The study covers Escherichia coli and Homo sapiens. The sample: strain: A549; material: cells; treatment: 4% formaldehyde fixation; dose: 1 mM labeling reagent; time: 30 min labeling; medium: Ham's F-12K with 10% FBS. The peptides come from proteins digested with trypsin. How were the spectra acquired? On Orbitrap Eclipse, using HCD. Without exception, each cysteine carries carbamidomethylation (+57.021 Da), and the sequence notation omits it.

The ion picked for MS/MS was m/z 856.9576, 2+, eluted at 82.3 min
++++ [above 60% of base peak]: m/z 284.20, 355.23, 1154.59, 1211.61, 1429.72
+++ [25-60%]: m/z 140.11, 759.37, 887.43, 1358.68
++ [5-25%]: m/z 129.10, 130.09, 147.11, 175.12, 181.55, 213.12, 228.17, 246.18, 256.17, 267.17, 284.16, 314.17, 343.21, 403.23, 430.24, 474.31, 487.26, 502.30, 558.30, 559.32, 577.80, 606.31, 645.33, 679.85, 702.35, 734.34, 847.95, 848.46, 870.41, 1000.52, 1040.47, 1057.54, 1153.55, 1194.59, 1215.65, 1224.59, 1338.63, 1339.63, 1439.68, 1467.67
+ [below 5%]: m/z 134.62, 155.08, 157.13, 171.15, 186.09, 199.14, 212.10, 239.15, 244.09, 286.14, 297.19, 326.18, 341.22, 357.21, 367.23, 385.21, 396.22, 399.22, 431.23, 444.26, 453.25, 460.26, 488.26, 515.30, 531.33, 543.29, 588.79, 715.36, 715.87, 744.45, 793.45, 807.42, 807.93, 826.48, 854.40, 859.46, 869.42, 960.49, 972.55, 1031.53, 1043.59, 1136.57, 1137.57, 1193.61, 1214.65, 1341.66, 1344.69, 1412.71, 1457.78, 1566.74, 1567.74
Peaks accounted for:
y1	175.12
y3	343.21
y4	430.24
y5	487.26
y6	558.30
y7	645.33
y8	702.35
y9	759.37
y10	887.43
y11	1000.52
y12	1057.54
y13	1154.59
y13++	577.80
y14	1211.61
y14++	606.31
y15	1358.68
y15++	679.85
y16	1429.72
y16++	715.36
y17++	807.42
b2	284.20
b3	355.23
b4	502.30
b5	559.32
b8	826.48
y3-NH3	326.18
y10-H2O	869.42
y10-NH3	870.41
y13-H2O	1136.57
y13-NH3	1137.57
y14-H2O	1193.61
y14-NH3	1194.59
y15-NH3	1341.66
b2-NH3	267.17
a4	474.31
a5	531.33
prec-H2O++	847.95
GP internal	155.08
QG internal	186.09
GPG internal	212.10
K(+56.03)A-CO internal	228.17
K(+56.03)A internal	256.17
PGLQ internal	396.22
K(+56.03)AF internal	403.23
PGLQG internal	453.25
K(+56.03)AFG internal	460.26
y16++ M+1	715.87
y17++ M+1	807.93
Best match: VK(+56.03)AFGPGLQGGSAGSPAR
Assignment confidence: 90%
Mods: propionylation on K2
Chemical formula: C75H121N23O23
Calculated monoisotopic mass: 1711.9006 Da
Share of listed intensity explained: 71%
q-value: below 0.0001
Protein match: Filamin-A (FLNA, P21333)
Location: 1070-1087
Residues the ladder does not order: P16-A17